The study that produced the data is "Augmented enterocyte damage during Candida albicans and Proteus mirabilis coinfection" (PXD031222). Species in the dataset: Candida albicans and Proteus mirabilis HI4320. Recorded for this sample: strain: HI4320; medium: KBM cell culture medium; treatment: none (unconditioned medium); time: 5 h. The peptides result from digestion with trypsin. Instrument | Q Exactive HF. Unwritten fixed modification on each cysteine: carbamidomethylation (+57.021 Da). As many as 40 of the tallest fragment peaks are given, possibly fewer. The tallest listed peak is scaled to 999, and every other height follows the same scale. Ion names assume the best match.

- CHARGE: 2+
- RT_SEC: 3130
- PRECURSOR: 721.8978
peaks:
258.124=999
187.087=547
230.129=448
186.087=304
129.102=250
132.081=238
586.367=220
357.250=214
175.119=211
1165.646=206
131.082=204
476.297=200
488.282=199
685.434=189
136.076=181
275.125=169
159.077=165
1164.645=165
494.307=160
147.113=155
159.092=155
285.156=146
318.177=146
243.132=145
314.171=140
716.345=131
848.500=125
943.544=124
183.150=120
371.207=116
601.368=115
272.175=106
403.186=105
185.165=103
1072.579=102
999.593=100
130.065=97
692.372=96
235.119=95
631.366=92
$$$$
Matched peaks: 147.113 is y1, 357.250 is y3, 494.307 is y4, 631.366 is y5, 943.544 is y8, 1072.579 is y9, 258.124 is b2, 371.207 is b3, 129.102 is y1-H2O, 476.297 is y4-H2O, 230.129 is a2, 314.171 is IEA internal, 403.186 is QHH internal, 159.092 is W immonium
Candidates, best first:
1. AWIEAIQHHPLK - 0.99
Modifications: none
Molecular formula: C68H103N19O16
Matched intensity: 42%
Bonds covered: 7 of 11
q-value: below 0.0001
Source protein: L-seryl-tRNA(Sec) selenium transferase (selA, B4F0S0)
Position in protein: 310-321
Observed mass: 1441.781 Da